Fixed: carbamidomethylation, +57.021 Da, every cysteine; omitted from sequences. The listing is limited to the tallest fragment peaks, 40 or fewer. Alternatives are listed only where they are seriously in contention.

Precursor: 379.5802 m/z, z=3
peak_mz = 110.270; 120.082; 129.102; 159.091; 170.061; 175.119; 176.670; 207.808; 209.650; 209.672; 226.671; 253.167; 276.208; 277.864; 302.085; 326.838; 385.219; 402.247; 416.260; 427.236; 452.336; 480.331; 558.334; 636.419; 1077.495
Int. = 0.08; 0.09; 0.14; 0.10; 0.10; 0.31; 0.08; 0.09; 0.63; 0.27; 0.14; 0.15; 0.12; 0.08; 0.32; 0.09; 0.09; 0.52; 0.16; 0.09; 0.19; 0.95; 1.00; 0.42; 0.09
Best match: LRPLVGVNIR [near certain, 99%]
Mods: none; Elemental formula: C51H93N17O12; Intensity explained: 60%; Cleavages seen: 5 of 9; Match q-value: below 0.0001; Neutral mass: 1135.719 Da
Interpreted peaks: 175.119 [y1]; 402.247 [y3]; 558.334 [y5]; 480.331 [b4]; 636.419 [b6]; 385.219 [y3-NH3]; 253.167 [b2-NH3]; 416.260 [b8-H2O^2]; 452.336 [a4]

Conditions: Taxonomy: Arabidopsis thaliana. The sample: strain: Columbia-0; genotype: wild type. Proteins were digested with trypsin. The instrument in this experiment was Q Exactive HF; ions were fragmented by HCD.